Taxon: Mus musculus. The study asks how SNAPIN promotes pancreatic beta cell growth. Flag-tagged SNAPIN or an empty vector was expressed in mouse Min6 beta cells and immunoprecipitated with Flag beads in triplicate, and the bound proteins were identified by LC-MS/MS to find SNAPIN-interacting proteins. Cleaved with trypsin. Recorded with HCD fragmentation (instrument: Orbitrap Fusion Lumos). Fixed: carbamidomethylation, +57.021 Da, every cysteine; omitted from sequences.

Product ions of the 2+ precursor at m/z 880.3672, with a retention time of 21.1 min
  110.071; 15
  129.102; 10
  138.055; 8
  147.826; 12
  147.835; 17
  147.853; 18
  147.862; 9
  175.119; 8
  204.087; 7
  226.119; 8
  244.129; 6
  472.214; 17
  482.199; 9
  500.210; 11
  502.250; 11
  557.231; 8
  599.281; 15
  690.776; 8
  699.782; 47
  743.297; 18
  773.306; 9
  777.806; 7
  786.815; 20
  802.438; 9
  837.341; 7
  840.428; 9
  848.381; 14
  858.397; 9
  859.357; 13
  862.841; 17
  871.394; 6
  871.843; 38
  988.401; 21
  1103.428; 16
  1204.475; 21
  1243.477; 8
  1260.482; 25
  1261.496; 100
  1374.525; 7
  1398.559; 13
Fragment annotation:
* 502.250 = y4
* 1260.482 = y11
* 1374.525 = y12 +N
* 244.129 = b3 +GSV
* 129.102 = y1-H2O
* 1243.477 = y11-NH3
* 226.119 = b3-H2O
* 871.843 = precursor-NH3^2
Potential peptides:
1. GSVAANPDDNSDDPEEK: 0.90
PTMs: none; Formula: C69H106N20O34; Monoisotopic mass: 1758.7180 Da; Error: +1.0 ppm; Intensity explained: 18%; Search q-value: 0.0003; Order taken from the database: G1-V3, P7-D13, P14-K17